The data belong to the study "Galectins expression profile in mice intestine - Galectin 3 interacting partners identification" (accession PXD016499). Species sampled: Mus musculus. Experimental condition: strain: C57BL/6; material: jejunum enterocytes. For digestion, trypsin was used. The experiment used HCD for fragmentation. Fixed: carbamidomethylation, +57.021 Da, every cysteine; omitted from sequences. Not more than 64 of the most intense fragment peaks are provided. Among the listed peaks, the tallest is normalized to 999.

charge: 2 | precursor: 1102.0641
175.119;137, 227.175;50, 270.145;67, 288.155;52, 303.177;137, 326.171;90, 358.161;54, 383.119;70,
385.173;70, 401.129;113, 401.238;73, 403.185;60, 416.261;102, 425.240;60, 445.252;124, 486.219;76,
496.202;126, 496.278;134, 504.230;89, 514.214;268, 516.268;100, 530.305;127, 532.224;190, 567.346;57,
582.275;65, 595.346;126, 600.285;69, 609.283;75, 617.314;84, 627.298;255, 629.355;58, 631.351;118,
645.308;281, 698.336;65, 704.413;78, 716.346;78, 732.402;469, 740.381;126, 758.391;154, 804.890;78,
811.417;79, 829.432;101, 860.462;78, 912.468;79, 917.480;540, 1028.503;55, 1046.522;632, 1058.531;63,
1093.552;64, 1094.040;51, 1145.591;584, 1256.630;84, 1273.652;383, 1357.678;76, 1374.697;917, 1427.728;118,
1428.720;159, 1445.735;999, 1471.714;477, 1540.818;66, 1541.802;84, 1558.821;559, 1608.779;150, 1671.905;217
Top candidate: EDSSLLLATQVEGQTTNLQR
Conf.: confident, 99%
Modifications: none
Chemical formula: C91H155N27O36
Monoisotopic mass: 2202.1128 Da
Intensity explained: 83%
Backbone bonds with an ion: 15 of 19
Precursor neutral mass: 2202.114 Da
Specificity: one end was not made by the enzyme
Order taken from the database: E1-L5
Assignments:
m/z 175.119: y1
m/z 303.177: y2
m/z 416.261: y3
m/z 530.305: y4
m/z 631.351: y5
m/z 732.402: y6
m/z 860.462: y7
m/z 917.480: y8
m/z 1046.522: y9
m/z 1145.591: y10
m/z 1273.652: y11
m/z 1374.697: y12
m/z 1445.735: y13
m/z 1558.821: y14
m/z 1671.905: y15
m/z 532.224: b5
m/z 645.308: b6
m/z 758.391: b7
m/z 829.432: b8
m/z 1058.531: b10
m/z 1471.714: b14
m/z 1028.503: y9-H2O
m/z 1256.630: y11-NH3
m/z 1357.678: y12-NH3
m/z 1427.728: y13-H2O
m/z 1428.720: y13-NH3
m/z 1540.818: y14-H2O
m/z 1541.802: y14-NH3
m/z 401.129: b4-H2O
m/z 514.214: b5-H2O
m/z 627.298: b6-H2O
m/z 740.381: b7-H2O
m/z 811.417: b8-H2O
m/z 912.468: b9-H2O
m/z 504.230: a5
m/z 617.314: a6
m/z 1093.552: prec-NH3++
m/z 227.175: int(LL)
m/z 270.145: int(SSL-H2O)
m/z 288.155: int(SSL)
m/z 401.238: int(SSLL)
m/z 403.185: int(DSSL)